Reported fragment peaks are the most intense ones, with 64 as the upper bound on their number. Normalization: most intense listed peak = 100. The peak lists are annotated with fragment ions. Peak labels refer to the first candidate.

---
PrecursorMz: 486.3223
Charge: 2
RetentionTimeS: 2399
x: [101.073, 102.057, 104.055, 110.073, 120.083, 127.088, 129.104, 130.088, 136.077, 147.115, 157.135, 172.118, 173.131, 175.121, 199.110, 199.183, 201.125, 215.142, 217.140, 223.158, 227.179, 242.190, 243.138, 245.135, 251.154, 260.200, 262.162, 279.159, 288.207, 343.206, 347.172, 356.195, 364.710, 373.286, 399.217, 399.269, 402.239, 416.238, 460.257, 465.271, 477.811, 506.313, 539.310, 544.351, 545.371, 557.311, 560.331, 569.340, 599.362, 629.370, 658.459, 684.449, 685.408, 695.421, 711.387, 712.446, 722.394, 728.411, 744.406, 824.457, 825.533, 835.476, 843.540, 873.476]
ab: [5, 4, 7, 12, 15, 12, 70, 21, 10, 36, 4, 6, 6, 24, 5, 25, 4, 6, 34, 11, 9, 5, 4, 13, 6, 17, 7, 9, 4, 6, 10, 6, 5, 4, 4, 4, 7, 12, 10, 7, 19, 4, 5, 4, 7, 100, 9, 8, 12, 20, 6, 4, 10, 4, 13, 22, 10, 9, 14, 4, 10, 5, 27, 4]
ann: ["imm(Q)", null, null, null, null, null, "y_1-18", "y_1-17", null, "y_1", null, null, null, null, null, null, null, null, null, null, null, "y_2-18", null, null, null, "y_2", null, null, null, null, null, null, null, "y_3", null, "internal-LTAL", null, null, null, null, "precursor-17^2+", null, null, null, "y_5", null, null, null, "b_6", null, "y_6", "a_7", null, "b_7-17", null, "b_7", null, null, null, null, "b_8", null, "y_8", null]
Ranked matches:
1. KGQLTALLK (near certain)
Mods: none | Error: +12.9 ppm | Matched intensity: 34% | Bond coverage: 6 of 8 | Neutral mass: 970.630 Da

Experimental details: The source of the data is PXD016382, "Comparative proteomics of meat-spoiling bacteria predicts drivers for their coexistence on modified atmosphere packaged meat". Sample details: material: bacterial cells; medium: meat simulation medium; time: exponential growth phase. The protease here was trypsin. Precursors were fragmented using HCD; instrument: Q Exactive HF-X.